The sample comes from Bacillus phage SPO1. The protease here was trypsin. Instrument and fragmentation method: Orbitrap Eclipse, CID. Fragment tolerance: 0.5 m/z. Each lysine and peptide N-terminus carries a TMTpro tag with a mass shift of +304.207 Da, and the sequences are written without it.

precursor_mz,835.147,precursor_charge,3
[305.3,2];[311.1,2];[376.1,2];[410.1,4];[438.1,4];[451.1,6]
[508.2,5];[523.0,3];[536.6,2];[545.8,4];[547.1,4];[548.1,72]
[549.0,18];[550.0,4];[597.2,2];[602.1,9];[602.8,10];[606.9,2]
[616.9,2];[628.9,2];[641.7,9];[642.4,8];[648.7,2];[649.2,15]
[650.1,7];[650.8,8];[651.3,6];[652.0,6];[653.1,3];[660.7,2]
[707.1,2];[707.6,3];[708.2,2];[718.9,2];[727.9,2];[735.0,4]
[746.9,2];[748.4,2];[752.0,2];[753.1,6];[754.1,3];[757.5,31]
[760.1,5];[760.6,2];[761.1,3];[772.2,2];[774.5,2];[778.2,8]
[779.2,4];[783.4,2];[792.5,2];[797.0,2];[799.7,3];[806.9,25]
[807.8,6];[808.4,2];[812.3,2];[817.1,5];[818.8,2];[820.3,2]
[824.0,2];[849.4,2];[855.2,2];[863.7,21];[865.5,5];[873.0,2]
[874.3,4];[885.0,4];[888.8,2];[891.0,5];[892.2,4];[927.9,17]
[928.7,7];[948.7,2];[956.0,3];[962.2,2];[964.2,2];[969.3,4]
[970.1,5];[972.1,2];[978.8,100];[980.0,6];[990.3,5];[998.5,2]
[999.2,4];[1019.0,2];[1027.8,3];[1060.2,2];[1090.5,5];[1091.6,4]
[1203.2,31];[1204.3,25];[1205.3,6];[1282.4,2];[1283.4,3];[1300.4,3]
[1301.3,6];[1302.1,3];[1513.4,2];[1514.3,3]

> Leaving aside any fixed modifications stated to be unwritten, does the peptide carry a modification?
No, there is none to report.

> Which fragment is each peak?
{"451.1": "y1 +K", "548.1": "y2 +P", "649.2": "y3 +T", "778.2": "y4 +E", "990.3": "y6 +VL", "962.2": "b7", "1300.4": "b10 +QIP", "757.5": "b12++ +NV", "806.9": "b13++ +V", "863.7": "b14++ +L", "927.9": "b15++ +E", "978.8": "b16++ +T", "874.3": "y5-NH3", "602.1": "b9++ or y8++", "641.7": "b10-H2O++ or y9-H2O++", "1203.2": "b9 or y8", "549.0": "y2 M+1", "650.1": "y3 M+1", "779.2": "y4 M+1"}

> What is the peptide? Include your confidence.
AGLAEESQIPNVVLETPK (confidence 0.99)

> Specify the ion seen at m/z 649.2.
m/z 649.2 = y3; the last 3 residues (TPK), charge 1+.